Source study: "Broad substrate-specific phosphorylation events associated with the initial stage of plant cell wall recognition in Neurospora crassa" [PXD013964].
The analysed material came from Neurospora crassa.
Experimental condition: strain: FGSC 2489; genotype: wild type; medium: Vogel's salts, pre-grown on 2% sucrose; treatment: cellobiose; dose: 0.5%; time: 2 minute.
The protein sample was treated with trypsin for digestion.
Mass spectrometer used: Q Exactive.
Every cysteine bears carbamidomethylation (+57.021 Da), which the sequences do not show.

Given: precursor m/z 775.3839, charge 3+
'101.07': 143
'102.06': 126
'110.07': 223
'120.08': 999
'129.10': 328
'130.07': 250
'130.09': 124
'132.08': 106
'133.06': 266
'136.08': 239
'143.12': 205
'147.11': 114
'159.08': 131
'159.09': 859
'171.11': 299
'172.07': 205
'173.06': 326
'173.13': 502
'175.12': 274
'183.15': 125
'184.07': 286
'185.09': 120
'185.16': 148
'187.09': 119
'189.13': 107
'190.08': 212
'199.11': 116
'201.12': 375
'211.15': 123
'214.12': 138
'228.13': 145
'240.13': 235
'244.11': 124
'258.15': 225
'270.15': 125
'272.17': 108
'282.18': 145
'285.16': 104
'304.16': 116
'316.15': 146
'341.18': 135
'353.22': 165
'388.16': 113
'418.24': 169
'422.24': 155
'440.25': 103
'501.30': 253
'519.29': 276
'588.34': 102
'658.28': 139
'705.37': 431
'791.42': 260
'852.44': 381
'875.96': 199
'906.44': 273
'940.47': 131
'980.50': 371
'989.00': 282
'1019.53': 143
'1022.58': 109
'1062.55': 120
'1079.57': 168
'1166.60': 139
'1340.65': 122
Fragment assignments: 175.12 y1 +R; 418.24 y4 +GSV; 519.29 y5 +T; 705.37 y6 +W; 852.44 y7 +F; 980.50 y8 +Q; 1079.57 y9 +V; 1166.60 y10 +S; 172.07 b2 +GN; 1062.55 y9-NH3; 658.28 b7-NH3; 285.16 internal VQG; 101.07 imm Q; 102.06 imm E; 120.08 imm F; 159.09 imm W
Candidates, best first:
#1 GNAGEFVVQGAQSVQFWTGSVR: high, 90%
Elemental formula: C103H154N30O32; Theoretical neutral mass: 2323.1345 Da; Precursor error: -2.0 ppm; Matched intensity: 36%; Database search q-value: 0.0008; Source protein: Uncharacterized protein (NCU09693, V5IL77); Location: 42-63; Residues whose order the peaks leave open: G1-N2, A3-Q12, G19-V21